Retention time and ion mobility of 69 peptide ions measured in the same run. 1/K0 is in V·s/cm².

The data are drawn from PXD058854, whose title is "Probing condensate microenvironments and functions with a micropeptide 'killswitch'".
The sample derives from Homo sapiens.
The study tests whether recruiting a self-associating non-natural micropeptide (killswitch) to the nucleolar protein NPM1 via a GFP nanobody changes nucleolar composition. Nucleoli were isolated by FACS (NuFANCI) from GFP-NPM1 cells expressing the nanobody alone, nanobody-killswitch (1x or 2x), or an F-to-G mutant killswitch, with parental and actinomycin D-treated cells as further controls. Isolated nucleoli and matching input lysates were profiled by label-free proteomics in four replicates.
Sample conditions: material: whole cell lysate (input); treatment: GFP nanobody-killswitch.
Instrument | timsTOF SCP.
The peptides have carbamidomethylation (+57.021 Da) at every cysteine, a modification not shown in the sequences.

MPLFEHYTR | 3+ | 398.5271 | 28.9 min | 0.716
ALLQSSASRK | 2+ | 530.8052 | 12.6 min | 0.875
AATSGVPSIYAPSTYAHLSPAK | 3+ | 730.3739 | 37.7 min | 0.990
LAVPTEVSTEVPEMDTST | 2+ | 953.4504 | 43.1 min | 1.153
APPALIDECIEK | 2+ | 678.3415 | 24.4 min | 0.975
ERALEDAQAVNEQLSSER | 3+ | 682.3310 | 26.8 min | 0.870
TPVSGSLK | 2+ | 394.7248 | 14.0 min | 0.737
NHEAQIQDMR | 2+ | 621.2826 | 13.8 min | 0.939
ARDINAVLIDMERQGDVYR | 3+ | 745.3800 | 40.8 min | 1.000
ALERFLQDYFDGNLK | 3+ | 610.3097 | 48.0 min | 0.845
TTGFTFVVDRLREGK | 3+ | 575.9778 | 39.4 min | 0.815
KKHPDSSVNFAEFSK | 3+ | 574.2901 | 21.4 min | 0.794
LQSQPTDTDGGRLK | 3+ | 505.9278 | 13.5 min | 0.821
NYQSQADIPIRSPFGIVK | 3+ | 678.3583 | 42.1 min | 0.917
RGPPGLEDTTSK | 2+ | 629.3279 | 14.4 min | 0.917
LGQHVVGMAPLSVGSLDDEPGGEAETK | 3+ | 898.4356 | 39.9 min | 0.996
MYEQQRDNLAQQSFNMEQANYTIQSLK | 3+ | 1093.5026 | 42.2 min | 1.074
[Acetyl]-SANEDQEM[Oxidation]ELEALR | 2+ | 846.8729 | 38.7 min | 1.075
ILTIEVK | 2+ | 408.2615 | 31.1 min | 0.774
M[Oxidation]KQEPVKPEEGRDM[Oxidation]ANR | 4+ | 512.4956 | 12.7 min | 0.812
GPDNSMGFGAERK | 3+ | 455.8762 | 16.6 min | 0.762
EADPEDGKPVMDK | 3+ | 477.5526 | 13.8 min | 0.837
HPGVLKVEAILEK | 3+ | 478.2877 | 32.8 min | 0.810
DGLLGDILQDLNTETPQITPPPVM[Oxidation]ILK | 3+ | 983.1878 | 63.7 min | 1.075
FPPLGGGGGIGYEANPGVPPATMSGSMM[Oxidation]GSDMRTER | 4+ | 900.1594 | 42.9 min | 1.158
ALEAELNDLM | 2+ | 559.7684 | 47.4 min | 0.882
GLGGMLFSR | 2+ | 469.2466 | 38.7 min | 0.803
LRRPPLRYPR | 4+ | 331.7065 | 16.0 min | 0.675
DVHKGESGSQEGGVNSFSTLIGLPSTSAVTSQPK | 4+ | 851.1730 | 44.6 min | 1.030
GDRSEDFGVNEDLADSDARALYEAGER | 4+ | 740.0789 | 38.3 min | 0.976
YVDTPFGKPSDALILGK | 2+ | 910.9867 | 42.1 min | 1.249
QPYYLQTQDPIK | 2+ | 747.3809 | 31.6 min | 1.018
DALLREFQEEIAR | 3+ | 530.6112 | 45.6 min | 0.798
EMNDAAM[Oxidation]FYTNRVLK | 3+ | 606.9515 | 33.2 min | 0.904
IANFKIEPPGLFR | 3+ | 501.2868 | 43.9 min | 0.799
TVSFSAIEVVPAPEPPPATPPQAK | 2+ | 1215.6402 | 46.3 min | 1.297
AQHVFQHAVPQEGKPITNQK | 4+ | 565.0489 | 17.3 min | 0.869
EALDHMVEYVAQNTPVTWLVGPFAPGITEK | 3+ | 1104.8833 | 63.0 min | 1.102
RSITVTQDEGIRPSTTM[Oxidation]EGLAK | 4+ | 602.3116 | 30.0 min | 0.908
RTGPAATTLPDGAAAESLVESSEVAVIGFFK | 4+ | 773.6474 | 62.8 min | 1.061
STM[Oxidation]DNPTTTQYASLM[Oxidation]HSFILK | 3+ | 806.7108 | 48.5 min | 1.009
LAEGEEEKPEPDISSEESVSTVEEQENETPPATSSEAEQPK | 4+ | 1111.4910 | 30.1 min | 1.176
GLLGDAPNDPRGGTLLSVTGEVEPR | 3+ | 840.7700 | 44.1 min | 0.955
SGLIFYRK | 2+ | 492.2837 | 25.9 min | 0.853
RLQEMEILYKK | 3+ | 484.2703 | 27.1 min | 0.770
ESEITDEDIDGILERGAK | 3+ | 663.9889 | 39.5 min | 0.919
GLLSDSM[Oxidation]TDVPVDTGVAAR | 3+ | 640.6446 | 42.3 min | 0.916
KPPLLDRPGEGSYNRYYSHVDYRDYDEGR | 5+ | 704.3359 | 28.0 min | 0.950
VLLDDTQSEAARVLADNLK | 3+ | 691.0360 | 44.2 min | 0.975
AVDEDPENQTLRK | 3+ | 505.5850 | 14.6 min | 0.790
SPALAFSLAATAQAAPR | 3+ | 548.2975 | 43.8 min | 0.879
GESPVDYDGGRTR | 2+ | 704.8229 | 14.5 min | 0.958
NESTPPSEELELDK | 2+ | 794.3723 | 26.6 min | 1.029
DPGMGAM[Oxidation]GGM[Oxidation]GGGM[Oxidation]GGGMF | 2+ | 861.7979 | 50.1 min | 1.043
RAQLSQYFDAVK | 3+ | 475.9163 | 32.4 min | 0.766
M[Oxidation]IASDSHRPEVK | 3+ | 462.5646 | 12.5 min | 0.740
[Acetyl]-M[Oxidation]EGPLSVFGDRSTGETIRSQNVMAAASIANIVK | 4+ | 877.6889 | 55.3 min | 1.090
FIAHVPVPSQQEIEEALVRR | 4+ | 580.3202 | 45.9 min | 0.823
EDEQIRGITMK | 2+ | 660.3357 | 24.8 min | 0.959
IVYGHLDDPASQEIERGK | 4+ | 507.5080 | 26.2 min | 0.839
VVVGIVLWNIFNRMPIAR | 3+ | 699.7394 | 63.3 min | 0.937
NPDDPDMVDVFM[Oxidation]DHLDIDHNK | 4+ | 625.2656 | 51.5 min | 0.835
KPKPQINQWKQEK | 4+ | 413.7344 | 12.4 min | 0.752
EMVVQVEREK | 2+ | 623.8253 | 18.1 min | 0.937
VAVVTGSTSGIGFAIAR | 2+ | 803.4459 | 41.6 min | 1.176
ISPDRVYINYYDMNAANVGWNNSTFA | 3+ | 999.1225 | 50.4 min | 1.032
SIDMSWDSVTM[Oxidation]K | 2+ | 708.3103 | 36.2 min | 0.965
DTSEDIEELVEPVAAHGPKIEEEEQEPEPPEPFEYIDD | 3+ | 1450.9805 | 56.3 min | 1.228
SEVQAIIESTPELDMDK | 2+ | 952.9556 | 44.8 min | 1.132